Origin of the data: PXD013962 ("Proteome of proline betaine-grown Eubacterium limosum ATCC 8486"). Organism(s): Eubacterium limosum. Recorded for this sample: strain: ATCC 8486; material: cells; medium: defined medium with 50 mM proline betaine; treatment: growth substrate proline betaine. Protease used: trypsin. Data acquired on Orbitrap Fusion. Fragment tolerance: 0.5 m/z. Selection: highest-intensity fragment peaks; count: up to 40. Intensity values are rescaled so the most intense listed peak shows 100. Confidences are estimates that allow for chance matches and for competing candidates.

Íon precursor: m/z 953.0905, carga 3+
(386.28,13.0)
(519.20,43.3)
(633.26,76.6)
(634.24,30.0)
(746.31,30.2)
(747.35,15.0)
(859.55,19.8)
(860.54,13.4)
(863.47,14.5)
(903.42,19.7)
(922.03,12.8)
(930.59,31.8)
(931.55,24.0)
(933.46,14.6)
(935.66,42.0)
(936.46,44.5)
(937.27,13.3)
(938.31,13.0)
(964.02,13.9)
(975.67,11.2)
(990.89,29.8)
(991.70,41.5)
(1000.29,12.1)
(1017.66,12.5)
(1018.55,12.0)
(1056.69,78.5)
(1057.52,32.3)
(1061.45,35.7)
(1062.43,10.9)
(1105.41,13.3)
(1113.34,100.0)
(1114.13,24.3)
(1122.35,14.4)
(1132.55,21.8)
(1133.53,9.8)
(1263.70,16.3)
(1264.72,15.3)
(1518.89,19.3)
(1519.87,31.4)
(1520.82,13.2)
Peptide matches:
* PLLDSAMMAMAMC(cam)C(cam)GLSSAIINPC(cam)DK: 90%
Formula: C116H197N31O38S7; Precursor mass error: +0.6 ppm; Cleavages seen: 7 of 25; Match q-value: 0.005; Measured neutral mass: 2856.250 Da; Residues the ladder does not order: P1-M10, C13-S17, S18-I20, P23-K26
Ion assignments:
- y4, 519.20
- y5, 633.26
- y5 isotope, 634.24
- y6, 746.31
- y6 isotope, 747.35
- y7 or b8, 859.55
- y15++, 863.47
- y8 or b9, 930.59
- b19-H2O++ or y18-H2O++, 990.89
- y18++ or b19++, 1000.29
- y9, 1017.66
- b20++, 1056.69
- b10, 1061.45
- b10 isotope, 1062.43
- b21++, 1113.34
- b11, 1132.55
- b11 isotope, 1133.53
- b12, 1263.70
- b12 isotope, 1264.72